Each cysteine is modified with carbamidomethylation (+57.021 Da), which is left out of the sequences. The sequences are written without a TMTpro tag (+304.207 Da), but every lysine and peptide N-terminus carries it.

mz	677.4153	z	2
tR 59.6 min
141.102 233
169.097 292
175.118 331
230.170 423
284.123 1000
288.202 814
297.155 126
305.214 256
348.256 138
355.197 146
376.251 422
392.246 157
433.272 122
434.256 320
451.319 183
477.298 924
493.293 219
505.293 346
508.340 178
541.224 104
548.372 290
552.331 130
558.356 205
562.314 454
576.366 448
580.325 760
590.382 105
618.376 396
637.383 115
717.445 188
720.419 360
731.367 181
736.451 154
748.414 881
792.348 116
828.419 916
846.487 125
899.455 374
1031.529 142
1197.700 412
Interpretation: EAIVEGK (99%)
Mods: only the fixed ones
Formula: C48[13C]14H106N10[15N]4O18
Theoretical neutral mass: 1352.8161 Da
Precursor error: -0.0 ppm
Share of listed intensity explained: 24%
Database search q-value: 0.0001
Protein: Dedicator of cytokinesis protein 1 (Dock1, Q8BUR4)
Peak labels:
141.102 233 (?)
169.097 292 (?)
175.118 331 (?)
230.170 423 (?)
284.123 1000 (?)
288.202 814 (?)
297.155 126 (?)
305.214 256 (tag ion)
348.256 138 (?)
355.197 146 (?)
376.251 422 (?)
392.246 157 (?)
433.272 122 (?)
434.256 320 (b1)
451.319 183 (y1)
477.298 924 (a2)
493.293 219 (?)
505.293 346 (b2)
508.340 178 (y2)
541.224 104 (?)
548.372 290 (?)
552.331 130 (?)
558.356 205 (?)
562.314 454 (?)
576.366 448 (?)
580.325 760 (?)
590.382 105 (a3)
618.376 396 (b3)
637.383 115 (y3)
717.445 188 (b4)
720.419 360 (?)
731.367 181 (?)
736.451 154 (y4)
748.414 881 (?)
792.348 116 (?)
828.419 916 (?)
846.487 125 (b5)
899.455 374 (?)
1031.529 142 (?)
1197.700 412 (?)
Probable co-eluting peptide: STSPAPADVAPAQEDLR (3+), giving y1 = 175.118 | y2 = 288.202 | b2 = 493.293 | b3 = 580.325 | y6 = 731.367 | b5 = 748.414 | y7 = 828.419 | y8 = 899.455 | b8 = 1031.529

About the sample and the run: Sample species: Mus musculus. Sample details: material: chondrocytes; extract: total protein (unenriched); fraction: 11. Enzymatic digestion was performed using trypsin. The mass spectrometer used for acquisition was Orbitrap Fusion Lumos.